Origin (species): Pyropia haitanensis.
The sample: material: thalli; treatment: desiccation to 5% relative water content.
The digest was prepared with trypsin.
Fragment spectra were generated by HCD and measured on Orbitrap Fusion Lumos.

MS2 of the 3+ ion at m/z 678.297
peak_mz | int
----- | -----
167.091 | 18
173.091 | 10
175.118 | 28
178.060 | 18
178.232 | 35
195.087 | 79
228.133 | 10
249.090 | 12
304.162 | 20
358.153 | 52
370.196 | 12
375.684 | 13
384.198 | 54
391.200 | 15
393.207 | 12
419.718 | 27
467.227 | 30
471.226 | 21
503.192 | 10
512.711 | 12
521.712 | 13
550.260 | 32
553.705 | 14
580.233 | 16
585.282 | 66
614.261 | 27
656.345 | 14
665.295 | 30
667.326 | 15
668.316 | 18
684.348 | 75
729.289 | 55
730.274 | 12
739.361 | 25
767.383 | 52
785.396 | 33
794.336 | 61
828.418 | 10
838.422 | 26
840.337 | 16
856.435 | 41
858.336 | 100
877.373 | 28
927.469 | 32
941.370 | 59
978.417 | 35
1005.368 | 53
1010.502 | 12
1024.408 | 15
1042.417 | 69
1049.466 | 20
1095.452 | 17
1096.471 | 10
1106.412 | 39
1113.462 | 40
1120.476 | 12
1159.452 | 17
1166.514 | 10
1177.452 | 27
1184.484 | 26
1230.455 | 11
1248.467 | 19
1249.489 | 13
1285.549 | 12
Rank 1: GHYLNVTAATM(ox)EDM(ox)YER
Assignment confidence: almost certain
Modified residues: oxidation on M11 and oxidation on M14 | Theoretical neutral mass: 2031.8666 Da | Intensity explained: 78% | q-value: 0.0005 | Neutral mass: 2031.869 Da | Stretches of unproven order: G1-H2
Peak annotations: 858.34 = y(6)+, 195.09 = b(2)+, 684.35 = b(6)+, 1042.42 = y(8)-CH4SO+, 585.28 = b(5)+, 794.34 = y(6)-CH4SO+, 941.37 = y(7)-CH4SO+, 729.29 = y(5)+, 384.20 = b(7)-H2O++, 1005.37 = y(7)+, 767.38 = b(7)-H2O+, 358.15 = b(3)+, 856.44 = b(8)+, 1106.41 = y(8)+, 785.40 = b(7)+, 550.26 = y(4)-CH4SO+, 927.47 = b(9)+, 665.30 = y(5)-CH4SO+, 467.23 = y(3)+, 175.12 = y(1)+, 614.26 = y(4)+, 419.72 = b(8)-H2O++, 1177.45 = y(9)+, 838.42 = b(8)-H2O+, 1184.48 = y(10)-CH4SO+, 471.23 = b(4)+, 304.16 = y(2)+, 1248.47 = y(10)+, 167.09 = a(2)+, 1159.45 = y(9)-H2O+, 580.23 = y(9)-H2O++, 667.33 = b(6)-NH3+, 391.20 = int(YLN), 553.71 = y(8)++, 521.71 = y(8)-CH4SO++, 393.21 = b(7)++, 1010.50 = b(10)-H2O+, 249.09 = int(TM(ox)), 1230.46 = y(10)-H2O+, 503.19 = y(7)++, 173.09 = int(TA), 228.13 = int(LN)